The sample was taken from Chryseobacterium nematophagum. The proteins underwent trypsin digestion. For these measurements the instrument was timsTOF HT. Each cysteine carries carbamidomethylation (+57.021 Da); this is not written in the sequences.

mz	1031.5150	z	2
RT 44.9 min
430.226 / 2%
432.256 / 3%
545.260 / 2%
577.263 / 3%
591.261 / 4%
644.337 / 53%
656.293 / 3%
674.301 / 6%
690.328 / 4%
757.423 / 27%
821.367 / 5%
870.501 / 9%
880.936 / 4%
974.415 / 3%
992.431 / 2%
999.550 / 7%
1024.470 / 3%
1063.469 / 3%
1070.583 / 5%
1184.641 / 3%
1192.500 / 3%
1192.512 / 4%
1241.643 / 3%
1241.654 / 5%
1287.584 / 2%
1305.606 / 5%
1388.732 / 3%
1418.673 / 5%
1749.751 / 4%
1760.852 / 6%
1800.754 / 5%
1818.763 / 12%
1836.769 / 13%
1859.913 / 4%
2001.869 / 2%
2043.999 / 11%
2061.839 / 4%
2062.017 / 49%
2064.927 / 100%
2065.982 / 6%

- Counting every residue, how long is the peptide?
  Peptide length = 19 residues.

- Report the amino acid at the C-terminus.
  That is arginine (R).

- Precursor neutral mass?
  The calculation (m/z − 1.00728) × 2 returns 2061.015 Da.

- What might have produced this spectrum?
  1) TTVQDEFGNAEILPDGTVR (near certain, 99%)

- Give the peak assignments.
  b4 (430.226), y4 (432.256), b5 (545.260), y6 (644.337), b6-H2O (656.293), b6 (674.301), y7 (757.423), b7 (821.367), y8 (870.501), y16^2 (880.936), b9-H2O (974.415), b9 (992.431), y9 (999.550), b10 (1063.469), y10 (1070.583), y11 (1184.641), b11 (1192.512), y12 (1241.654), b12-H2O (1287.584), b12 (1305.606), y13 (1388.732), b13 (1418.673), y16 (1760.852), y17 (1859.913), precursor (2062.017)